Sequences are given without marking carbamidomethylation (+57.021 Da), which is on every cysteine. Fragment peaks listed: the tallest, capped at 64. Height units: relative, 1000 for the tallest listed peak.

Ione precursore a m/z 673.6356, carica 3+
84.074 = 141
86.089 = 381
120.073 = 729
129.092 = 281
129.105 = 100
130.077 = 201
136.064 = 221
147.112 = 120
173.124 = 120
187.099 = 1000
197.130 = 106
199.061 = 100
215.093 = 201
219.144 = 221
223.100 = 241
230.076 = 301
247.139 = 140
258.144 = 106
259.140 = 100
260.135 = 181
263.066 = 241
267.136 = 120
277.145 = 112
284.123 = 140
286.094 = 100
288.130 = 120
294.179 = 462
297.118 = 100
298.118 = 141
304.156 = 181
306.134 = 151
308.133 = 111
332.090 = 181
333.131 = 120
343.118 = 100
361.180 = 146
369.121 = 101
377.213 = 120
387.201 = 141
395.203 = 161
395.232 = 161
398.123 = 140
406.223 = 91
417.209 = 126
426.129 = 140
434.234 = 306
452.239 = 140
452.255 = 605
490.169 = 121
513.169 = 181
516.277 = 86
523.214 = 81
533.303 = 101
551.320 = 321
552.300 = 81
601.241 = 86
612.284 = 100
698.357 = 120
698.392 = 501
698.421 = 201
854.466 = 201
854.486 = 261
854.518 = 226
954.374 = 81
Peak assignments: 147.112: y1, 294.179: y2, 395.232: y3, 452.255: y4, 551.320: y5, 698.392: y6, 854.486: y8, 377.213: y3-H2O, 434.234: y4-H2O, 533.303: y5-H2O, 284.123: b3-H3PO4, 954.374: b9-H3PO4, 513.169: int YM[+15.9949]DS
ID: DVS[+79.9663]YM[+15.9949]DSTGLGVFVGTFK - weak; alternatively DVSYM[+15.9949]DS[+79.9663]TGLGVFVGTFK - very weak; alternatively DVSYM[+15.9949]DST[+79.9663]GLGVFVGTFK - very weak; alternatively DVSY[+79.9663]M[+15.9949]DSTGLGVFVGTFK - very weak
The site of the modification is ambiguous.
Measured neutral mass: 2017.885 Da

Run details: Sampled organism(s): Bacillus subtilis. The sample: extract: phosphopeptide enrichment. The proteins underwent trypsin digestion. Spectra were acquired on TripleTOF 5600.